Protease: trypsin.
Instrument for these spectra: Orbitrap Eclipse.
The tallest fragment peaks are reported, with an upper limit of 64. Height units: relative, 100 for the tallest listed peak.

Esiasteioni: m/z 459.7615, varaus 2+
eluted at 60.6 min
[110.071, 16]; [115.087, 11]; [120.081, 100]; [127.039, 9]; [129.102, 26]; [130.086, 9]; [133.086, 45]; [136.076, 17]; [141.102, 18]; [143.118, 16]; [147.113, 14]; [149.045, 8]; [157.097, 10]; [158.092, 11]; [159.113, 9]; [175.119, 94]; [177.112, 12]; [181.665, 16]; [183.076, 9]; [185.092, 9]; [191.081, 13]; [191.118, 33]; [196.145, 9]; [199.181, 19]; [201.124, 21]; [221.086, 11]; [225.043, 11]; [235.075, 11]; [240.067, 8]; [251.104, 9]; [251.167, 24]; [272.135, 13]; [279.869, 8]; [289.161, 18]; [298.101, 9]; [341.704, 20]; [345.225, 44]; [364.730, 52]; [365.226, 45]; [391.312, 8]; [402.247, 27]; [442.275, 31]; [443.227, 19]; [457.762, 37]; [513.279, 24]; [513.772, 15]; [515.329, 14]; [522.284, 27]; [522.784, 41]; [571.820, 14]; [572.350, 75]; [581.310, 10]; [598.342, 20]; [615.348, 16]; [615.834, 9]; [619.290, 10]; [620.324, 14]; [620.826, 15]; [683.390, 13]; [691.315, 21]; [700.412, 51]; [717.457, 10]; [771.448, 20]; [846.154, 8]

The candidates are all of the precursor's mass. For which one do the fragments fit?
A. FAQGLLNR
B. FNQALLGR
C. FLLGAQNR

Selected: A, FAQGLLNR.

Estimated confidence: 99%
What each peak is: imm. F (120.081), y1+ (175.119), y5+ (572.350), y6+ (700.412), a2+ (191.118), y3+ (402.247), y7+ (771.448), y2+ (289.161), y4+ (515.329), y2-NH3+ (272.135), y6-NH3+ (683.390), y1-NH3+ (158.092)